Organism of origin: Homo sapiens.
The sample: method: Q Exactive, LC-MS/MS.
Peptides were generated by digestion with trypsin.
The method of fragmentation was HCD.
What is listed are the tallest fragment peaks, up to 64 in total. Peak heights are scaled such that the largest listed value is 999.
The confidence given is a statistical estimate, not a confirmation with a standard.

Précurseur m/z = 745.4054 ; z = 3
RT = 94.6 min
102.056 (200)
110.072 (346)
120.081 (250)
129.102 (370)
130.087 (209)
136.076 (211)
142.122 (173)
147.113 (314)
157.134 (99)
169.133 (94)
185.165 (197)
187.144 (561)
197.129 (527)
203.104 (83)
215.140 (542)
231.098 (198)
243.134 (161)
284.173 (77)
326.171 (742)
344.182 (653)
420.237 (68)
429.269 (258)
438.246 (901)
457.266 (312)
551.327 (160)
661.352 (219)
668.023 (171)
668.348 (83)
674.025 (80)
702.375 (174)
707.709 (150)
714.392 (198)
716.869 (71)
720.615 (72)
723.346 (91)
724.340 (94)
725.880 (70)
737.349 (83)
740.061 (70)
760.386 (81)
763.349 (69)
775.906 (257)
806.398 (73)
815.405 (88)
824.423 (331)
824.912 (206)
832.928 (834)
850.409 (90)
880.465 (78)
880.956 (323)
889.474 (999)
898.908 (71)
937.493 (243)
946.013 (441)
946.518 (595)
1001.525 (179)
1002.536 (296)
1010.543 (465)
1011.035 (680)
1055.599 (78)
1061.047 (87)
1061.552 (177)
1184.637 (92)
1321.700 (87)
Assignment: LTEIINTQHENVKYLPGHK (very high, 99%)
PTMs: none | Elemental formula: C100H160N28O30 | Calculated mass: 2233.1855 Da | Matched intensity: 83% | Bond coverage: 14 of 18 | Order not fixed by the main ion series: T7-Q8, N11-K13, P16-G17
Ions assigned: 889.474 (y15^2); 438.246 (y4); 832.928 (y14^2); 326.171 (b3-18); 1011.035 (y17^2+i); 344.182 (b3); 946.518 (y16^2+i); 187.144 (a2); 215.140 (b2); 197.129 (b2-18); 1010.543 (y17^2); 946.013 (y16^2); 129.102 (y1-18); 110.072 (Imm-H); 824.423 (y14-17^2); 880.956 (y15-17^2); 147.113 (y1); 457.266 (b4); 429.269 (a4); 775.906 (y13^2); 937.493 (y16-17^2); 661.352 (y11^2); 136.076 (Imm-Y); 130.087 (y1-17); 102.056 (Imm-E); 231.098 (int(TE)); 714.392 (y6); 1001.525 (y17-18^2); 1061.552 (y18^2+i); 243.134 (int(EI)); 551.327 (y5); 707.709 (y18^3); 1184.637 (y10); 1321.700 (y11); 1061.047 (y18^2); 203.104 (int(TE-28)); 674.025 (y17^3); 880.465 (y15-18^2); 1055.599 (y9); 284.173 (y2); 716.869 (y12-17^2); 420.237 (y4-18)